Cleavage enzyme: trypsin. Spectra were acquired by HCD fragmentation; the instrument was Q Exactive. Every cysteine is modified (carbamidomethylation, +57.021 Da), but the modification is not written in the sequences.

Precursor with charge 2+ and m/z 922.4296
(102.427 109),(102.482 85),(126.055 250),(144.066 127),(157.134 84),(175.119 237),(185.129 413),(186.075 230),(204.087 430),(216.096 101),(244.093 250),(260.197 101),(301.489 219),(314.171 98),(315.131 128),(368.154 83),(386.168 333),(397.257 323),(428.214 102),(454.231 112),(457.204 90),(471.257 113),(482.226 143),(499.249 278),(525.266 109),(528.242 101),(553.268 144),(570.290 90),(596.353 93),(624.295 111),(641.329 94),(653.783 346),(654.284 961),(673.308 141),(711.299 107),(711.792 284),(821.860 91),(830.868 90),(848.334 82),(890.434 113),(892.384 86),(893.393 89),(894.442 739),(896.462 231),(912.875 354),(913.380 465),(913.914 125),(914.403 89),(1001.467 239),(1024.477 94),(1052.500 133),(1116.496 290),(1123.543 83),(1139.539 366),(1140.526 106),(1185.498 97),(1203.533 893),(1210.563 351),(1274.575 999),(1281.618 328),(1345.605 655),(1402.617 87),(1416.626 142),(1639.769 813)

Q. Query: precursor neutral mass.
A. A neutral mass of 1842.845 Da follows from (m/z − 1.00728) × 2.

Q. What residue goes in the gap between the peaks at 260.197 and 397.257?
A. The residue matching the gap of 137.060 is histidine (H), residue mass 137.059.

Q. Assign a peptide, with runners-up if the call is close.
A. LAENAAASDM(ox)EEAQHLK
ID confidence: very strong, 99%

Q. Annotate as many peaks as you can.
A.
157.13  a2
185.13  b2
260.20  y2
314.17  b3
315.13  int AEN
386.17  int AENA
397.26  y3
428.21  b4
471.26  a5
482.23  b5-17
499.25  b5
553.27  b6-17
570.29  b6
596.35  y5
624.30  b7-17
641.33  b7
673.31  y12^2
821.86  y15-17^2
890.43  p-64^2
913.91  p-17^2
1001.47  y8
1052.50  y9-64
1116.50  y9
1139.54  y10-64
1203.53  y10
1274.58  y11
1345.61  y12

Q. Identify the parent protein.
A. Ribosome binding protein 1 (RRBP1, A0A8V0Z8S8, Gallus gallus), residues 921 to 937.

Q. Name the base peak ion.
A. Peak at m/z 1274.575, assigned y11: the last 11 residues (ASDMEEAQHLK), charge 1+.

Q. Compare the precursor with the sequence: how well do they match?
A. Calculation gives m/z 922.4282, hence an error of +1.5 ppm.

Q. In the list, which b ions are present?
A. b2, b3, b4, b5, b6 and b7.